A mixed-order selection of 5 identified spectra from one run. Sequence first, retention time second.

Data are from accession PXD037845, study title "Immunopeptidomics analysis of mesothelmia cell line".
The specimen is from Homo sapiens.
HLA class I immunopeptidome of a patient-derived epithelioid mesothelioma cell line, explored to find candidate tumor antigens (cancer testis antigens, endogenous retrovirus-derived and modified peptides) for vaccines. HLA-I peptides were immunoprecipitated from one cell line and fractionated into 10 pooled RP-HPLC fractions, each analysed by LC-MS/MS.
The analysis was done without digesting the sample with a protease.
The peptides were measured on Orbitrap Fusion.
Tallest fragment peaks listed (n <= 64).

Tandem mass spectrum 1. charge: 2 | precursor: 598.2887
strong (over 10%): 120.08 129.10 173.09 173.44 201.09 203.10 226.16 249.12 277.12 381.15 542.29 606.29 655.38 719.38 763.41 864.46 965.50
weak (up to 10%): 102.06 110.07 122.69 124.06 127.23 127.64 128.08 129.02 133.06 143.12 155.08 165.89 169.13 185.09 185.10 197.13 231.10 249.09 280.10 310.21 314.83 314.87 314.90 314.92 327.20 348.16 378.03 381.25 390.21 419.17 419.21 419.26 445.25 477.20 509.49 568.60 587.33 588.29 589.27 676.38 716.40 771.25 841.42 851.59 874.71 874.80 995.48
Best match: AEFELPKTM[+15.9949]N
Probability: 99%
Interpreted peaks: 606.29 -> y5, 542.29 -> y5-CH4SO, 120.08 -> immonium F, 201.09 -> b2, 277.12 -> internal EF, 719.38 -> y6, 173.09 -> a2, 226.16 -> internal PK, 249.12 -> internal EF-CO, 381.15 -> y3, 655.38 -> y6-CH4SO, 589.27 -> y5-NH3, 348.16 -> b3, 588.29 -> y5-H2O, 995.48 -> y8, 102.06 -> immonium E, 477.20 -> b4, 390.21 -> internal FEL, 280.10 -> y2, 249.09 -> internal TM[+15.9949], 327.20 -> internal PKT, 133.06 -> y1
Apparently also in the isolation window: TETTSTTLRW, charge 2, m/z 598.30; its peaks: 231.10 -> b2, 676.38 -> y5, 763.41 -> y6, 864.46 -> y7, 965.50 -> y8
RT: 46.2 min

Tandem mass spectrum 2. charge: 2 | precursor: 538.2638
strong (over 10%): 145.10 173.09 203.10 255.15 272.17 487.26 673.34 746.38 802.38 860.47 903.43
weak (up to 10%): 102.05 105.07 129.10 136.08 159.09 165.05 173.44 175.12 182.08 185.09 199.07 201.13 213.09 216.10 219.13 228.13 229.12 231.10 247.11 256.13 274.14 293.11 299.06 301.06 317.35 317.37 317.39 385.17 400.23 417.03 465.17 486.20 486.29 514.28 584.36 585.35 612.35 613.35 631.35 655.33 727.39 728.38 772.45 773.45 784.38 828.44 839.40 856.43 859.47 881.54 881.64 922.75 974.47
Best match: TATEWSQPR
Probability: 99%
Interpreted peaks: 673.34 -> y5, 903.43 -> y7, 487.26 -> y4, 802.38 -> y6, 145.10 -> a2, 173.09 -> b2, 272.17 -> y2, 255.15 -> y2-NH3, 203.10 -> internal TE-CO, 231.10 -> internal TE, 216.10 -> internal SQ, 159.09 -> immonium W, 256.13 -> b3-H2O, 784.38 -> y6-H2O, 400.23 -> y3, 213.09 -> internal TE-H2O, 102.05 -> immonium E, 974.47 -> y8, 274.14 -> b3, 385.17 -> b4-H2O, 655.33 -> y5-H2O, 175.12 -> y1
RT: 28.5 min

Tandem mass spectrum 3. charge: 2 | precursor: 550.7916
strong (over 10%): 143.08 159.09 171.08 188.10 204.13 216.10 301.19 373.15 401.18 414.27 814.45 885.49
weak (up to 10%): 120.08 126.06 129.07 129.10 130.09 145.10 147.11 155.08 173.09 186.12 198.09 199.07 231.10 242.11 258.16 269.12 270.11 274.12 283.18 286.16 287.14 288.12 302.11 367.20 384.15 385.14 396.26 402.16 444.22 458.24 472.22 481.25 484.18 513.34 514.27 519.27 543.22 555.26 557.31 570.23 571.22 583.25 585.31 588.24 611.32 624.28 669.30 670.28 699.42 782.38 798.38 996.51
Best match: NTADWVLPGK
Probability: 99%
Interpreted peaks: 301.19 -> y3, 414.27 -> y4, 216.10 -> b2, 204.13 -> y2, 188.10 -> a2, 885.49 -> y8, 814.45 -> y7, 373.15 -> internal ADW, 159.09 -> immonium W, 401.18 -> internal DWV, 302.11 -> internal DW, 699.42 -> y6, 472.22 -> internal ADWV, 147.11 -> y1, 129.10 -> y1-H2O, 513.34 -> y5, 198.09 -> b2-H2O, 283.18 -> y3-H2O, 199.07 -> b2-NH3, 669.30 -> b6-H2O, 155.08 -> internal PG, 173.09 -> internal TA, 186.12 -> y2-H2O, 384.15 -> b4-H2O, 286.16 -> internal WV, 269.12 -> b3-H2O, 396.26 -> y4-H2O, 385.14 -> b4-NH3, 571.22 -> b5-NH3, 670.28 -> b6-NH3, 402.16 -> b4, 145.10 -> internal TA-CO, 258.16 -> internal WV-CO, 270.11 -> b3-NH3, 130.09 -> y1-NH3, 274.12 -> internal DW-CO, 570.23 -> b5-H2O, 514.27 -> internal DWVL, 588.24 -> b5, 288.12 -> internal TAD, 782.38 -> b7-H2O, 287.14 -> b3
RT: 53.0 min

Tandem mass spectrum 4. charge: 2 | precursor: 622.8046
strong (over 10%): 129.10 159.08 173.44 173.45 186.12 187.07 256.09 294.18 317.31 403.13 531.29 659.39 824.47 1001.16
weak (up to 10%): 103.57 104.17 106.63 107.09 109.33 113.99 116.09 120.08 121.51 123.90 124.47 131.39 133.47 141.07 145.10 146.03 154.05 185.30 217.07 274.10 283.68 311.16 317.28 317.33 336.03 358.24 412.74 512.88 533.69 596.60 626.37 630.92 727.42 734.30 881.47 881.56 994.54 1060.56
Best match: GESM[+15.9949]PTFGKKF
Probability: 99%
Interpreted peaks: 824.47 -> y7, 531.29 -> internal PTFGK, 256.09 -> b3-H2O, 659.39 -> internal PTFGKK, 294.18 -> y2, 186.12 -> internal GK, 159.08 -> a2, 403.13 -> b4-H2O, 187.07 -> b2, 994.54 -> y9-CH4SO, 120.08 -> immonium F, 274.10 -> b3, 727.42 -> y6, 626.37 -> y5, 412.74 -> y7 2+
RT: 31.0 min

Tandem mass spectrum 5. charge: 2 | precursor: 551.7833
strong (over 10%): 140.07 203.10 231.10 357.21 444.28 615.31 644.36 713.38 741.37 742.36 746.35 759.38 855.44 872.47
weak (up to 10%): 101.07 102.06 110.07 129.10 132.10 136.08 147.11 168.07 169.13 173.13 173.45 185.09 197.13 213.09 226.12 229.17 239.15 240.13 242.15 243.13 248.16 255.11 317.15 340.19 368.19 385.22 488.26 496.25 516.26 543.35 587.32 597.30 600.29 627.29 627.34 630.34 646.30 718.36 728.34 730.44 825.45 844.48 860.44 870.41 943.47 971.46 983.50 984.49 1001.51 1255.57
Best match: TEIDRMPQL
Probability: 99%
Interpreted peaks: 872.47 -> y7, 759.38 -> y6, 203.10 -> a2, 231.10 -> b2, 615.31 -> b5, 746.35 -> b6, 741.37 -> y6-H2O, 644.36 -> y5, 855.44 -> y7-NH3, 742.36 -> y6-NH3, 357.21 -> y3, 226.12 -> internal PQ, 718.36 -> a6, 516.26 -> internal IDRM, 1001.51 -> y8, 971.46 -> b8, 340.19 -> y3-NH3, 943.47 -> a8, 385.22 -> internal IDR, 243.13 -> y2-NH3, 132.10 -> y1, 242.15 -> y2-H2O, 983.50 -> y8-H2O, 102.06 -> immonium E, 587.32 -> a5, 213.09 -> b2-H2O, 101.07 -> immonium Q, 984.49 -> y8-NH3, 728.34 -> b6-H2O, 597.30 -> b5-H2O
RT: 54.0 min